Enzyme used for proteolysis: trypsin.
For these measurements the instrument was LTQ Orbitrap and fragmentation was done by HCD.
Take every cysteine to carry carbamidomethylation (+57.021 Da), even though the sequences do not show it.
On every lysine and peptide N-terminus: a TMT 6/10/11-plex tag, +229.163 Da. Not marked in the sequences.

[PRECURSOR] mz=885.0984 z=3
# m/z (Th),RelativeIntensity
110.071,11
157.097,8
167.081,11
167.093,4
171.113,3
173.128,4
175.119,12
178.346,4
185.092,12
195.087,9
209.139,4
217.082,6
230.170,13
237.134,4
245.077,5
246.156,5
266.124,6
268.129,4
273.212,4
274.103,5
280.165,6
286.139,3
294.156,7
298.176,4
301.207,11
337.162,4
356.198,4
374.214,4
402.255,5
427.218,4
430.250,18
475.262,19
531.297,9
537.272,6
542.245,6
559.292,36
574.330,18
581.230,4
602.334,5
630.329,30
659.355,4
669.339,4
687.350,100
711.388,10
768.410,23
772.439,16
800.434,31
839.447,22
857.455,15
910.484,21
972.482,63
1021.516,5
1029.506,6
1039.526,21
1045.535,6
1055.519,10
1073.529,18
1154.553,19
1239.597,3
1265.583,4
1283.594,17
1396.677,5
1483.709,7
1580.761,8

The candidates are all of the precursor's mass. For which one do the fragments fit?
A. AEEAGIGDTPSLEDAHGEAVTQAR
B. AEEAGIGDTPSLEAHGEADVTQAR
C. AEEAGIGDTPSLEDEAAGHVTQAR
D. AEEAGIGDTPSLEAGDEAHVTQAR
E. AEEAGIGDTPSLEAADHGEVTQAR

Which one? C, AEEAGIGDTPSLEDEAAGHVTQAR.

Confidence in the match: confident, 99%
Fragment annotation: 110.071 H immonium, 157.097 internal-PS-CO, 167.081 internal-PS-H2O, 167.093 internal-GH-CO, 171.113 internal-GI, 175.119 y1, 185.092 internal-PS, 195.087 internal-GH, 209.139 internal-HV-CO, 217.082 internal-DT, 230.170 intact tag, 237.134 internal-HV, 245.077 internal-ED, 246.156 y2, 266.124 internal-AGH, 273.212 a1, 274.103 internal-GDT, 280.165 internal-PSL-H2O, 286.139 internal-IGD, 294.156 internal-GHV, 298.176 internal-PSL, 301.207 b1, 337.162 internal-AAGH, 356.198 y6^2, 374.214 y3, 402.255 a2, 427.218 internal-PSLE, 430.250 b2, 475.262 y4, 531.297 a3, 542.245 internal-PSLED, 559.292 b3, 574.330 y5, 602.334 a4, 630.329 b4, 659.355 a5, 669.339 b5-H2O, 687.350 b5, 711.388 y6, 768.410 y7, 772.439 a6, 800.434 b6, 839.447 y8, 857.455 b7, 910.484 y9, 972.482 b8, 1021.516 y10-H2O, 1039.526 y10, 1045.535 a9, 1055.519 b9-H2O, 1073.529 b9, 1154.553 y11, 1239.597 b11-H2O, 1265.583 y12-H2O, 1283.594 y12, 1396.677 y13, 1483.709 y14, 1580.761 y15